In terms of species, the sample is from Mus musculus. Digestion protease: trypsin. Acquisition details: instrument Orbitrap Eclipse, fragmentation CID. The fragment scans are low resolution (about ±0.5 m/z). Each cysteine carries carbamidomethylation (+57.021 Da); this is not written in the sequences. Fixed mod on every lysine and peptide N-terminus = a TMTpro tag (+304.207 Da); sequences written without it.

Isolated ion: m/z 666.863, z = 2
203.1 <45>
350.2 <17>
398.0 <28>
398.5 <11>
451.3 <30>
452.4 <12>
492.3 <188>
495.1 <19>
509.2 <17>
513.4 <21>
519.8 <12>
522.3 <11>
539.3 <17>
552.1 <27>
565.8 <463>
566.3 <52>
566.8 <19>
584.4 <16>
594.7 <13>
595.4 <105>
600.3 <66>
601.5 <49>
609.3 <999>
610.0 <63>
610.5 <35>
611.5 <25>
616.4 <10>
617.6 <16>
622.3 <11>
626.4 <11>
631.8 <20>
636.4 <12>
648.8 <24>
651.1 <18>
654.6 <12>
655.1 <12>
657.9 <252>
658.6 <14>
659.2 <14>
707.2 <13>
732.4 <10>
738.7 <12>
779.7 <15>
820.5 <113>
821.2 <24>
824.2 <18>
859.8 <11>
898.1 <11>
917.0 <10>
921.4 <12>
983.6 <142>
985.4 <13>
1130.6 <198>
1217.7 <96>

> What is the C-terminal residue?
Proline, written P.

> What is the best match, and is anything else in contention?
GFPTIYFSP
How sure: firm

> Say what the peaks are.
203.1 = y(2), 350.2 = y(3), 492.3 = b(2)-NH3, 513.4 = y(4), 657.9 = precursor-H2O^2, 820.5 = b(5), 983.6 = b(6), 1130.6 = b(7), 1217.7 = b(8)

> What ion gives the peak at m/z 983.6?
m/z 983.6, ion b(6), the first 6 residues (GFPTIY), charge 1+.